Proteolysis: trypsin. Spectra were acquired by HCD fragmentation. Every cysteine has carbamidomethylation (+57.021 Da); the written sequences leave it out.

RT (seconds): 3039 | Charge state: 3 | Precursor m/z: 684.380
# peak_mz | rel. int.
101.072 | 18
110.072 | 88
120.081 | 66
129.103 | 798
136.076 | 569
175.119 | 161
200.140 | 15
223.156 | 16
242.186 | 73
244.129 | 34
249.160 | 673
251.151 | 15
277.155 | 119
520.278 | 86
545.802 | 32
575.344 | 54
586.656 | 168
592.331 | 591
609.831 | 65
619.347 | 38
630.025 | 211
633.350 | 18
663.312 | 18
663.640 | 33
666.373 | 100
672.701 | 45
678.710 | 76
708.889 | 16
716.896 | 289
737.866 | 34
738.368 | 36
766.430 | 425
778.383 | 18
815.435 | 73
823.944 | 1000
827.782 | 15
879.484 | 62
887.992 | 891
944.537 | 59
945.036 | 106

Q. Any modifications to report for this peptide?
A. No, nothing to report.

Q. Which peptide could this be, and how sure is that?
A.
1) YLKDVTLQKQCVPFRR, probability 99%

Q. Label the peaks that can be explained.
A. {"101.072": "imm Q", "120.081": "imm F", "136.076": "imm Y", "175.119": "y1", "242.186": "int(LK)", "244.129": "int(KD)", "249.160": "a2", "277.155": "b2", "520.278": "b4", "545.802": "y8(2+)", "575.344": "y4", "592.331": "y14(3+)", "609.831": "y9(2+)", "619.347": "b5", "630.025": "y15(3+)", "666.373": "y10(2+)", "678.710": "precursor-NH3(3+)", "716.896": "y11(2+)", "766.430": "y12(2+)", "815.435": "y13-NH3(2+)", "823.944": "y13(2+)", "879.484": "y14-NH3(2+)", "887.992": "y14(2+)", "944.537": "y15(2+)", "945.036": "y15(2+) isotope"}